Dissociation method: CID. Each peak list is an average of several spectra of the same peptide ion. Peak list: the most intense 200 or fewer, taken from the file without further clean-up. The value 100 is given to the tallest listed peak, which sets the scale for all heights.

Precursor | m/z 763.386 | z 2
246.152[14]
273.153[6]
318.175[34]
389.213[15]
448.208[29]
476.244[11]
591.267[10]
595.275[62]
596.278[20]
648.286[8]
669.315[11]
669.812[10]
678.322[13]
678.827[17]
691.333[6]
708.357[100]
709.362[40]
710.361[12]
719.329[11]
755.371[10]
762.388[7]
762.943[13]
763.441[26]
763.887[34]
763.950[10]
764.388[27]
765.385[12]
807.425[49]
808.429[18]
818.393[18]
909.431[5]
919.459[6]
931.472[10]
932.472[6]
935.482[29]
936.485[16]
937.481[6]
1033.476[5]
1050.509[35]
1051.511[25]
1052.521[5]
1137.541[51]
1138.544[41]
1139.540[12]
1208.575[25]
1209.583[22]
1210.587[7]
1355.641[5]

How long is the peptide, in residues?
Residues: 14.

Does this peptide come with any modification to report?
No modifications to list.

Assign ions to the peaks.
ion	m/z
y6	708.357
y5	595.275
y10	1137.541
y7	807.425
y10 13C	1138.544
y6 13C	709.362
y9	1050.509
b3	318.175
y8	935.482
y4	448.208
y11	1208.575
y9 13C	1051.511
y11 13C	1209.583
y5 13C	596.278
b8	818.393
y7 13C	808.429
y12++ 13C	678.827
y8 13C	936.485
b4	389.213
y2	246.152
y12++	678.322
y10 13C2	1139.540
y6 13C2	710.361
b5	476.244
b7	719.329
y12-H2O++	669.315
y12-H2O++ 13C	669.812
b6	591.267
b9	931.472
y11 13C2	1210.587
y6-NH3	691.333
b9 13C	932.472
y8 13C2	937.481
y12	1355.641
y9-NH3	1033.476
y9 13C2	1052.521

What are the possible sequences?
  GLFASDQVLFSDAR	0.99

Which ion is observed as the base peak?
m/z 708.357 is labelled y6, which refers to the last 6 residues (LFSDAR), charge 1+.